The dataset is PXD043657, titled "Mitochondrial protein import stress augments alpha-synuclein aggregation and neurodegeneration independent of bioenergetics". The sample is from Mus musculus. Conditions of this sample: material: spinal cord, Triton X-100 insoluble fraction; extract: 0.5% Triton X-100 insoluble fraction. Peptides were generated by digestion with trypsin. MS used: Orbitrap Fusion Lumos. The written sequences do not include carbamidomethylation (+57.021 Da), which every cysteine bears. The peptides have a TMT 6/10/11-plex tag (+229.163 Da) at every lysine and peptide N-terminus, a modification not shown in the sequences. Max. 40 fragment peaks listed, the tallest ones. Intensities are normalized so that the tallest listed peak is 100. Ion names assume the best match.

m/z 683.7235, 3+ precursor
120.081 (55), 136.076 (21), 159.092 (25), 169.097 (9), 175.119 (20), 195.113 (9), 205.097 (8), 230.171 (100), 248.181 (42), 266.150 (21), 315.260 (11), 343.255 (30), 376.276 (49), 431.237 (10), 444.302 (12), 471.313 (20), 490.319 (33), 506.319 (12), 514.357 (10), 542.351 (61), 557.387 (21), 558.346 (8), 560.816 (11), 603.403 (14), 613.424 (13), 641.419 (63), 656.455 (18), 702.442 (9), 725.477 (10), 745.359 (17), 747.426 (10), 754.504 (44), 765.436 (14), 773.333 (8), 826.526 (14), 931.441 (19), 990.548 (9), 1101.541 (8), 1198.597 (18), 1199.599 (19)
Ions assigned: 175.119 -> y1; 431.237 -> y3; 745.359 -> y6; 931.441 -> y7; 1101.541 -> y9; 1198.597 -> y10; 343.255 -> b1; 471.313 -> b2; 542.351 -> b3; 641.419 -> b4; 754.504 -> b5; 315.260 -> a1; 514.357 -> a3; 613.424 -> a4; 266.150 -> internal PPA; 159.092 -> imm W; 230.171 -> whole tag; 1199.599 -> y10 isotope
Interpretation: LQAVLPPAVWNAEQQR (confidence 0.99)
PTMs: only the fixed ones; Calculated mass: 2048.1370 Da; Precursor error: +5.7 ppm; Bonds covered: 11 of 15; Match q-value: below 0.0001; Protein: SH3-containing GRB2-like protein 3-interacting protein 1 (Sgip1, Q8VD37); Protein positions: 714-729; Protein's organism: Mus musculus; Neutral mass: 2048.149 Da